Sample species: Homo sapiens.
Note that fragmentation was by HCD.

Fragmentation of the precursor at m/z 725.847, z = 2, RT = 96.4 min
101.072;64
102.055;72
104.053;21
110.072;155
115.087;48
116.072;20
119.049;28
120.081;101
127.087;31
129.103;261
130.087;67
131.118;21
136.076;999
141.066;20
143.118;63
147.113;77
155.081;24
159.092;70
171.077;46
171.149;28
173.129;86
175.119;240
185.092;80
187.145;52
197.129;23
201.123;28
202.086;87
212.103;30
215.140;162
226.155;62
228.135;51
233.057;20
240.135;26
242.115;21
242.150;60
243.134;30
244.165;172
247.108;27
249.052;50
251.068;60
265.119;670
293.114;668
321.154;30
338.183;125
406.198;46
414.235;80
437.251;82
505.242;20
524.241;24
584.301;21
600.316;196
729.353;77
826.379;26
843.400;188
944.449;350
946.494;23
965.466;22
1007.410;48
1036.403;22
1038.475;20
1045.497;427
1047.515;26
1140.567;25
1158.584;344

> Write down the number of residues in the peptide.
Peptide length = 11 residues.

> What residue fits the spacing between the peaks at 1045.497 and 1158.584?
They sit 113.087 apart, and that matches leucine or isoleucine (L/I) (residue mass 113.084).

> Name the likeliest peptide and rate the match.
YELTTNEYVYR 0.99

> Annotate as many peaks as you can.
102.06 = imm E; 136.08 = imm Y; 175.12 = y1; 187.15 = int. LT-CO; 197.13 = int. LT-H2O; 215.14 = int. LT; 243.13 = int. EL; 265.12 = a2; 293.11 = b2; 321.15 = y2-NH3; 338.18 = y2; 406.20 = b3; 437.25 = y3; 600.32 = y4; 729.35 = y5; 826.38 = y6-NH3; 843.40 = y6; 944.45 = y7; 1045.50 = y8; 1140.57 = y9-H2O; 1158.58 = y9

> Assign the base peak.
At m/z 136.076: imm Y, corresponding to the immonium ion of tyrosine.

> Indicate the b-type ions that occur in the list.
b2 and b3.

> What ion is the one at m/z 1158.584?
The peak at m/z 1158.584 belongs to y9, i.e. the last 9 residues (LTTNEYVYR), charge 1+.

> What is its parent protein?
Glucosidase 2 subunit beta (PRKCSH, P14314), residues 416 to 426.